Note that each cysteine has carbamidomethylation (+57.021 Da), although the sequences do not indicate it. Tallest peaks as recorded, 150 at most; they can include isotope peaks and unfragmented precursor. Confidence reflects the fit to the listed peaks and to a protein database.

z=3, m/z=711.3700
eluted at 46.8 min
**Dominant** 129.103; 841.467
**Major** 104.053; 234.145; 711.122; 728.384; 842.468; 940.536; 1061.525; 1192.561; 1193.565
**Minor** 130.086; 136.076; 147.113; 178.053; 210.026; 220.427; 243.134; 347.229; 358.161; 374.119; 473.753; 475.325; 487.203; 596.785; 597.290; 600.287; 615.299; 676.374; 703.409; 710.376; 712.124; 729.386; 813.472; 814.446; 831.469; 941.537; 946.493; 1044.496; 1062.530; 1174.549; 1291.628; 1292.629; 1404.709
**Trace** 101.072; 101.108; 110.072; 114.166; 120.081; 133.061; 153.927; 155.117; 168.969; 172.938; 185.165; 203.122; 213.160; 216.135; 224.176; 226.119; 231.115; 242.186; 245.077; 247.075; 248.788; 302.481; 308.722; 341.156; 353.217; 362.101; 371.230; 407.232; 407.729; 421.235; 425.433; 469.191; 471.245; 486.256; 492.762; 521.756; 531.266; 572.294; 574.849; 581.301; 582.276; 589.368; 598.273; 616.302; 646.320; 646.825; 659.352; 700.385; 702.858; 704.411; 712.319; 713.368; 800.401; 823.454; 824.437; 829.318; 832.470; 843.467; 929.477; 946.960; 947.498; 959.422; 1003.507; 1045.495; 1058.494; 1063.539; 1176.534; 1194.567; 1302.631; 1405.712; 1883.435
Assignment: KLEDEILVMDDQNNKLSK (0.99)
Error: +2.4 ppm | Intensity explained: 77% | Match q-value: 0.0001 | From protein: Myosin-11 (MYH11, P35749) | Position in protein: 982-999 | Taxon: Homo sapiens | Order not shown by the fragments: K1-L2
Annotation: imm. Q 101.072, a1 101.108, imm. M 104.053, y1-H2O 129.103, y1-NH3 130.086, y1 147.113, internal LV-CO 185.165, internal VM-CO 203.122, internal LV 213.160, y2-H2O 216.135, b2-H2O 224.176, internal VM 231.115, y2 234.145, b2 242.186, internal LE 243.134, internal ED 245.077, internal MD 247.075, y3 347.229, b3-H2O 353.217, internal LED 358.161, internal MDD 362.101, b3 371.230, internal EDE 374.119, y7-H2O 2+ 407.232, y7-NH3 2+ 407.729, b7 2+ 421.235, internal DEIL 471.245, y8 2+ 473.753, y4 475.325, b4 486.256, internal LEDE 487.203, y9 2+ 531.266, y5 589.368, y10 2+ 596.785, b5-H2O 597.290, b5-NH3 598.273, b5 615.299, b5 iso1 616.302, y11 2+ 646.320, a6 700.385, y12 2+ 702.858, y6 703.409, y6 iso1 704.411, b6 728.384, b6 iso1 729.386, a7 813.472, y7-NH3 814.446, b7-H2O 823.454, b7-NH3 824.437, y7 831.469, y7 iso1 832.470, b7 841.467, b7 iso1 842.468, b7 iso2 843.467, y8-NH3 929.477, b8 940.536, b8 iso1 941.537, y8 946.493, y8 iso1 947.498, y9-NH3 1044.496, y9-NH3 iso1 1045.495, y9 1061.525, y9 iso1 1062.530, y9 iso2 1063.539, y10-H2O 1174.549, y10 1192.561, y10 iso1 1193.565, y10 iso2 1194.567, y11 1291.628, y11 iso1 1292.629, y12 1404.709, y12 iso1 1405.712

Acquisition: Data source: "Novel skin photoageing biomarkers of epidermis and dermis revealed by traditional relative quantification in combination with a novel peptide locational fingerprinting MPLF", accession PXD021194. The sample was sourced from Homo sapiens. Digest: trypsin. Instrument used: Q Exactive.